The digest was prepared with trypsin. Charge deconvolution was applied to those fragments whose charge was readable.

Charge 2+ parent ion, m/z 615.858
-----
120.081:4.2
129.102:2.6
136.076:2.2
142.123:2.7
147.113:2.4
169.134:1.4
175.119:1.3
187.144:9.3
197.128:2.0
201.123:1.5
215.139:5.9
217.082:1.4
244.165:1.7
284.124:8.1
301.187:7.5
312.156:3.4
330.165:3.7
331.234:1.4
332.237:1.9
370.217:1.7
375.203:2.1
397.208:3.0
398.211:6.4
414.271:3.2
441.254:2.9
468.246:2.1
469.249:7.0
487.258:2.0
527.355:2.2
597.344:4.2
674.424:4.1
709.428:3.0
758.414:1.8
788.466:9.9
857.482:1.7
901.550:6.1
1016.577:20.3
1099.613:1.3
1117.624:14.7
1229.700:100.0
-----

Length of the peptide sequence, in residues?
Residue count: 11.

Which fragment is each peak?
147.11 y1 +K; 244.17 y2 +P; 301.19 y3 +G; 414.27 y4 +I; 527.36 y5 +L; 674.42 y6 +F; 788.47 y7 +N; 901.55 y8 +L; 1016.58 y9 +D; 1117.62 y10 +T; 215.14 b2 +IT; 330.17 b3 +D; 129.10 y1-H2O; 1099.61 y10-H2O; 197.13 b2-H2O; 312.16 b3-H2O; 187.14 a2; 375.20 LNF internal; 120.08 Imm-F

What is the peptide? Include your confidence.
{"ITDLNFLIGPK": 0.99}

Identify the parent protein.
DNA 3'-5' helicase (LOC104237893, A0A1U7XHS8, Nicotiana sylvestris), residues 446 to 456 (shared; other genes: 4).

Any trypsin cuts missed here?
No missed cleavages.